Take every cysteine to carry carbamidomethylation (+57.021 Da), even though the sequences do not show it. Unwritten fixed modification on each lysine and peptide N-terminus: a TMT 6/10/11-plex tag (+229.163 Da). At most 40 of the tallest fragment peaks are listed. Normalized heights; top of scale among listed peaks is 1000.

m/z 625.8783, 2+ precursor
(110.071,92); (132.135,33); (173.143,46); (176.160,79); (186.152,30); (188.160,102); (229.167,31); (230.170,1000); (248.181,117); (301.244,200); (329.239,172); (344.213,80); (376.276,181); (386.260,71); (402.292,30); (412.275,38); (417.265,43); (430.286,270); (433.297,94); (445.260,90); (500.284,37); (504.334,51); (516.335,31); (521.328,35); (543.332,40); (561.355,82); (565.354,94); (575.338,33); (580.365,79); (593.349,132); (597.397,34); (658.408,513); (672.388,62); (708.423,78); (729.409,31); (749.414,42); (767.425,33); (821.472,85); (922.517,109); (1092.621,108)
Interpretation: VTYPGAGK
Probability: 0.99
Modified residues: only the fixed ones; Calculated mass: 1249.7436 Da; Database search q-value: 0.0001; Order not shown by the fragments: none
Ion assignments:
230.170  whole tag
301.244  a1+
329.239  b1+
376.276  y1+
402.292  a2+
412.275  b2-H2O+
430.286  b2+
433.297  y2+
504.334  y3+
561.355  y4+
565.354  a3+
575.338  b3-H2O+
593.349  b3+
658.408  y5+
672.388  b4-H2O+
729.409  b5-H2O+
821.472  y6+
922.517  y7+

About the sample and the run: The analysed material came from Homo sapiens. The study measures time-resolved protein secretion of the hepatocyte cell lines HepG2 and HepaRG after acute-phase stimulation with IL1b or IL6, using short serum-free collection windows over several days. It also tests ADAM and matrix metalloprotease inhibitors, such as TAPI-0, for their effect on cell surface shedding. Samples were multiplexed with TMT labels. Sample details: material: secretome (cell culture supernatant). The digestion used trypsin. Instrument for these spectra: Q Exactive.